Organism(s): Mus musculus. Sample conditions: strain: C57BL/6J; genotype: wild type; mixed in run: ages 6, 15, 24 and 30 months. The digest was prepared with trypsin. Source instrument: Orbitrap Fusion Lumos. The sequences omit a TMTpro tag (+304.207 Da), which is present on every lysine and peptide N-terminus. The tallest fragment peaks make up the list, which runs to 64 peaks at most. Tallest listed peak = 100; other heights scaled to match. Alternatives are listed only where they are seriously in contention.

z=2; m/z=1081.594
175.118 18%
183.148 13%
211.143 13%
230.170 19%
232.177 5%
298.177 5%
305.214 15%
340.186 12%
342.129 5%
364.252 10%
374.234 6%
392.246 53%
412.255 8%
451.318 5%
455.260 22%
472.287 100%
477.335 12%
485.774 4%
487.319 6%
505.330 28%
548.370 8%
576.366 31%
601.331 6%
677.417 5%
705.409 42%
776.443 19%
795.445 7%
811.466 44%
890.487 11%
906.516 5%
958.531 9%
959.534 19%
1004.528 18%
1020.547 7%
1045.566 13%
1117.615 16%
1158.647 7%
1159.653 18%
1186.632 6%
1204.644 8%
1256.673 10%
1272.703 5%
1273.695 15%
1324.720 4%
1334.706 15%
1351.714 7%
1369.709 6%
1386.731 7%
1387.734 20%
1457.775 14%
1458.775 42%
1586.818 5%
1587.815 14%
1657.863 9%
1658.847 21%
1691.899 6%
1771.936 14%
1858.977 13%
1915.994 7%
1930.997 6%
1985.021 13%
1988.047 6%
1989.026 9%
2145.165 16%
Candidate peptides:
- SLAEANNLSFPLEPLSR, confident
PTMs: only the fixed ones
Calculated monoisotopic mass: 2161.1704 Da
Bonds covered: 13 of 16
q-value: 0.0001
Source protein: Cyclin-Y (Ccny, Q8BGU5)
Location: 280-296
Taxon: Mus musculus
Neutral mass: 2161.173 Da
Peak identities: 472.287 y4+ | 392.246 b1+ | 811.466 y7+ | 705.409 b4+ | 576.366 b3+ | 505.330 b2+ | 455.260 y4-NH3+ | 776.443 b5+ | 175.118 y1+ | 1004.528 b7+ | 1117.615 b8+ | 305.214 tag ion | 1457.775 y13+ | 183.148 PL-CO internal | 1045.566 y9+ | 211.143 PL internal | 340.186 PLE internal | 477.335 a2+ | 890.487 b6+ | 364.252 a1+ | 958.531 y8+ | 1657.863 y15+ | 548.370 a3+ | 1204.644 b9+ | 1386.731 y12+ | 1158.647 y10+ | 1351.714 b10+ | 601.331 y5+ | 1988.047 b16+ | 1369.709 y12-NH3+ | 487.319 b2-H2O+ | 1186.632 b9-H2O+ | 1272.703 y11+ | 1586.818 y14+ | 298.177 PLS internal | 677.417 a4+